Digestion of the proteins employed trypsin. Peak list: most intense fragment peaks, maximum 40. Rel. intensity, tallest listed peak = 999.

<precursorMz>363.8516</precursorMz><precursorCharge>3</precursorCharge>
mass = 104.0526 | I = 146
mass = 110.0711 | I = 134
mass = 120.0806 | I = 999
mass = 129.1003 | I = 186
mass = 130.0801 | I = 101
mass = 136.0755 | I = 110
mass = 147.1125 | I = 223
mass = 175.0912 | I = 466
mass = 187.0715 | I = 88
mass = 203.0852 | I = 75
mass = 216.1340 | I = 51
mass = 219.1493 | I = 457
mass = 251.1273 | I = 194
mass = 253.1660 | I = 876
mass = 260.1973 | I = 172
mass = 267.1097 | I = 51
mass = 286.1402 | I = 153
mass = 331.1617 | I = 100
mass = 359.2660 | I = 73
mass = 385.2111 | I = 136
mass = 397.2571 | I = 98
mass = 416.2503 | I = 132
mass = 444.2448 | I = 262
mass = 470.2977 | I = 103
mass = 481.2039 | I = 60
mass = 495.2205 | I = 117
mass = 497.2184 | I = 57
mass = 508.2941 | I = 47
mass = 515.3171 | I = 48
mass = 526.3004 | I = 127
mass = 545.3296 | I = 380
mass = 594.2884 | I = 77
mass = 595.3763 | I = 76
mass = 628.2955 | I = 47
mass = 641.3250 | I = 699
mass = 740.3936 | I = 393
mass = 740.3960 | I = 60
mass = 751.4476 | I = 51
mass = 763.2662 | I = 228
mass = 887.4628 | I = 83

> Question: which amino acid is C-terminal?
Lysine, i.e. K.

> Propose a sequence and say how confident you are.
1) AMFVDEHLK (near certain, 99%)

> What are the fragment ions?
104.0526 [M immonium] | 110.0711 [H immonium] | 120.0806 [F immonium] | 147.1125 [y1] | 175.0912 [a2] | 203.0852 [b2] | 260.1973 [y2] | 267.1097 [internal EH] | 397.2571 [y3] | 481.2039 [internal VDEH] | 495.2205 [internal DEHL] | 508.2941 [y4-H2O] | 526.3004 [y4] | 641.3250 [y5] | 740.3936 [y6] | 887.4628 [y7]

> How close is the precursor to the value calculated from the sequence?
The mass error is +0.5 ppm, as the calculated m/z is 363.8514.

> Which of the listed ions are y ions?
y1, y2, y3, y4, y5, y6 and y7.